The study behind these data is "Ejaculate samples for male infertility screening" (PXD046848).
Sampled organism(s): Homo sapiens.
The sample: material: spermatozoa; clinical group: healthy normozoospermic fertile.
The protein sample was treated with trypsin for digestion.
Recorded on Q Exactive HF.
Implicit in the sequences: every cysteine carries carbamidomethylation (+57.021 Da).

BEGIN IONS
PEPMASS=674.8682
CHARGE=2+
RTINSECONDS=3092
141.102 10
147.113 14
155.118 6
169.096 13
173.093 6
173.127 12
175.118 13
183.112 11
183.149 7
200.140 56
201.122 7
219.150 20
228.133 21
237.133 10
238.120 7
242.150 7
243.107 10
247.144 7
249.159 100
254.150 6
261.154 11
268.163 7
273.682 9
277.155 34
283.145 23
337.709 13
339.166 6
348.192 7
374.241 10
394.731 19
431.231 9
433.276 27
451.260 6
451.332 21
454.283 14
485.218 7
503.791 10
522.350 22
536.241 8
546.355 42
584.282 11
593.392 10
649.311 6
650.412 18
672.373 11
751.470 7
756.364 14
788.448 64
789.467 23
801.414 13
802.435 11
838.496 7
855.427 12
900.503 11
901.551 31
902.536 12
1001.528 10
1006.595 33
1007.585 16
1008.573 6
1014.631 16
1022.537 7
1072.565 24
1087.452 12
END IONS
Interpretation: YIATVEAFHVAK (high)
Mods: none | Calculated monoisotopic mass: 1347.7187 Da | Mass error: +2.3 ppm | Cleavages seen: 7 of 11 | Protein: Mitochondria-eating protein (SPATA18, Q8TC71) | Species: Homo sapiens | Neutral mass: 1347.722 Da | Peptide ends: one end was not made by the enzyme
What each peak is: y1 147.113, y2-H2O 200.140, y2-NH3 201.122, a2 249.159, b2 277.155, b3 348.192, b4-H2O 431.231, y4 454.283, y6 672.373, y7 801.414, y8 900.503, y9 1001.528, y10 1072.565